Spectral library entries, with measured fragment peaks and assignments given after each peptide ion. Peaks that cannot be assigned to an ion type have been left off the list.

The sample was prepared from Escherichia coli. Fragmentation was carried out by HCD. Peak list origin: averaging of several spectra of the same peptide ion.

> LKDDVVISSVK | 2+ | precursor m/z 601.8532
```
129.103=1000 [y1-H2O]
961.524=329 [y9]
86.097=278 [imm(L/I)]
84.082=214 [imm(K-NH3)]
545.314=189 [y10++]
147.114=181 [y1]
314.172=114 [internal DVV]
242.187=85 [b2]
420.248=84 [y4]
632.401=79 [y6]
130.087=73 [y1-NH3]
246.182=71 [y2]
533.334=66 [y5]
846.499=61 [y8]
429.199=52 [internal DDVV]
731.465=40 [y7]
536.798=38 [y10-NH3++]
330.129=35 [internal DDV]
783.452=35 [b7]
333.212=31 [y3]
402.244=30 [y4-H2O]
670.371=27 [b6]
472.239=25 [b4]
571.308=24 [b5]
943.500=23 [y9-H2O]
```
Confidence: secure, 99%